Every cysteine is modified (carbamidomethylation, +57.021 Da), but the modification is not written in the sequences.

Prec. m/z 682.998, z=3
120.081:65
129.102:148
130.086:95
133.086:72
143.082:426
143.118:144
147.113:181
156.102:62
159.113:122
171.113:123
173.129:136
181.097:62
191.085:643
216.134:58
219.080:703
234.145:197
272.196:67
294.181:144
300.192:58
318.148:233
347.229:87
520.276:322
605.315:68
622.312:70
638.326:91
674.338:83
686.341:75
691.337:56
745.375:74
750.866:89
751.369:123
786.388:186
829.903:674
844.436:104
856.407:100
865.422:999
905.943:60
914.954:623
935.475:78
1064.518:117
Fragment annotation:
y1-H2O: 129.102
y1-NH3: 130.086
internal-VA-CO: 143.118
y1: 147.113
internal-VA: 171.113
a2: 191.085
y2-H2O: 216.134
b2: 219.080
y2: 234.145
b3: 318.148
y3: 347.229
y5: 605.315
y11++: 622.312
y12++: 686.341
y13++: 750.866
y13++ 13C: 751.369
y14++: 786.388
y15++: 829.903
y16++: 865.422
y17-H2O++: 905.943
y17++: 914.954
Sequence: SMVASAEQPRGNVDEELSK
Chance of being right: 99%
Other possibilities: -
Formula: C83H139N25O33S | Calculated monoisotopic mass: 2045.9688 Da | Explained intensity: 71% | Bond coverage: 11 of 18 | Protein's organism: Homo sapiens | Order not shown by the fragments: S1-M2, P9-D14

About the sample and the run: Sample organism: Homo sapiens. The sample: material: colorectal tissue, microdissected cells (FFPE); clinical group: adenoma. Ion dissociation was performed by HCD.